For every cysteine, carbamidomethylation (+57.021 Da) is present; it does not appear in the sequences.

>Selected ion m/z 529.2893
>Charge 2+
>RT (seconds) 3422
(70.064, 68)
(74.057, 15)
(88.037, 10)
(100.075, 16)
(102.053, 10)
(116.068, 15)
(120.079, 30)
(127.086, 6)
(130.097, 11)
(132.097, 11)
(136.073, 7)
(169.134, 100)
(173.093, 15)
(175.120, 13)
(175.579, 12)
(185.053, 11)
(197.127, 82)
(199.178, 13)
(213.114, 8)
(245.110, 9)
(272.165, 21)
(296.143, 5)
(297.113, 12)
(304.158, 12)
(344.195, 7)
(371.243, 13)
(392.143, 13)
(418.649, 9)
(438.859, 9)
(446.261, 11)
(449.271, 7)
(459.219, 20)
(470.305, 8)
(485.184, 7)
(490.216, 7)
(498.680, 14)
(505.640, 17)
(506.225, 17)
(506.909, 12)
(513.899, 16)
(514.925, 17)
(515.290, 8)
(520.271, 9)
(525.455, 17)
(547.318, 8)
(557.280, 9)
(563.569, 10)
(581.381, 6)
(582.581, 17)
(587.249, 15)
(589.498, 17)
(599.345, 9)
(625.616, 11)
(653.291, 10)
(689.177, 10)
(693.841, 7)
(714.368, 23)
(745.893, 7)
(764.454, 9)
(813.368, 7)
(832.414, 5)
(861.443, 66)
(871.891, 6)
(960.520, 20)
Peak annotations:
y_1 +R	175.120
y_2 +P	272.165
y_3 +V	371.243
y_4 +V	470.305
y_5 +E	599.345
y_6 +D	714.368
y_7 +F	861.443
y_8 +V	960.520
b_2 +PV	197.127
b_3 +F	344.195
b_4 +D	459.219
a_2	169.134
p-H2O^2	520.271
int FDE	392.143
immonium P	70.064
immonium D	88.037
immonium E	102.053
immonium F	120.079
Potential peptides:
* PVFDEVVPR	confident
Calculated monoisotopic mass: 1056.5604 Da
Precursor error: +3.4 ppm
Bond coverage: 8 of 8
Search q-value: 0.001
From protein: Phosphodiesterase (HFX_1589, I3R4Y5)
Taxon: Haloferax mediterranei
Observed mass: 1056.564 Da
Stretches of unproven order: none

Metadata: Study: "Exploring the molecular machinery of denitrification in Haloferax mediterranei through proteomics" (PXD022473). In terms of species, the sample is from Haloferax mediterranei ATCC 33500. Experimental condition: strain: R-4 (ATCC 33500); material: membrane fraction (detergent micelles); genotype: wild type; treatment: anaerobic with 50 mM nitrate (denitrifying); time: 6 days anaerobic incubation; medium: 20% salt water with 0.5% yeast extract; extract: Triton X-100 solubilised membrane proteins; method: reversed-phase peptide LC, positive ESI QTOF, Auto MS/MS. Protein digestion was performed with trypsin. Fragmentation: CID.